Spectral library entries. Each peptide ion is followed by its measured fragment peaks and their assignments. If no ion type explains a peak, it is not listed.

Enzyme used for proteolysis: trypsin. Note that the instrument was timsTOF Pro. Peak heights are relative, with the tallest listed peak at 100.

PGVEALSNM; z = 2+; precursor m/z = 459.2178
226.154: 6% [a3]
254.144: 11% [b3]
264.099: 7% [y2]
357.175: 11% [int. GVEA]
383.189: 55% [b4]
426.229: 32% [a5]
436.214: 10% [b5-18]
447.183: 7% [y4-17]
454.225: 100% [b5]
539.315: 39% [a6]
567.307: 20% [b6]
654.348: 13% [b7]
750.365: 6% [b8-18]
Match probability: 98%

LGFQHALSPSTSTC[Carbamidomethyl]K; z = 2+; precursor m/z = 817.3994
307.140: 20% [y2]
408.185: 14% [y3]
418.241: 11% [a4]
446.233: 19% [b4]
495.218: 14% [y4]
555.298: 55% [a5]
583.291: 80% [b5]
594.780: 26% [y11^2]
595.281: 29% [y11^2 M+1]
596.263: 17% [y5]
626.335: 18% [a6]
649.805: 14% [y12-18^2]
654.330: 98% [b6]
658.807: 18% [y12^2]
683.295: 8% [y6]
732.342: 17% [y13^2]
739.417: 13% [a7]
744.341: 8% [b14^2]
760.852: 8% [y14^2]
767.411: 72% [b7]
780.347: 100% [y7]
808.393: 30% [parent-18^2]
808.890: 59% [parent-18^2 M+1]
836.432: 15% [b8-18]
854.439: 72% [b8]
867.377: 95% [y8]
980.460: 65% [y9]
1051.501: 62% [y10]
1188.553: 33% [y11]
Match probability: 99%

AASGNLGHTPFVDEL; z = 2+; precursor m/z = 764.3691
245.073: 47% [int. DE]
376.166: 28% [y3]
588.263: 32% [int. PFVDE]
634.305: 72% [b13^2]
684.337: 28% [y13-18^2]
698.827: 37% [b14^2]
708.330: 23% [b8]
719.362: 27% [y6]
728.852: 22% [y14^2]
809.385: 78% [b9]
1014.479: 69% [y9]
1053.502: 100% [b11]
1152.575: 72% [b12]
1250.578: 26% [b13-17]
1396.624: 20% [b14]
Match probability: 99%

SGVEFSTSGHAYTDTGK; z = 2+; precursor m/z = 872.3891
373.163: 40% [b4]
520.231: 79% [b5]
607.260: 66% [b6]
612.768: 43% [y12^2]
613.270: 48% [y12^2 M+1]
684.319: 84% [y6]
686.307: 43% [y13^2]
742.316: 48% [y14-17^2]
750.831: 50% [y14^2]
755.359: 45% [y7]
892.403: 52% [y8]
1036.459: 100% [y10]
1060.458: 47% [b11]
1137.507: 67% [y11]
1371.621: 62% [y13]
Match probability: 99%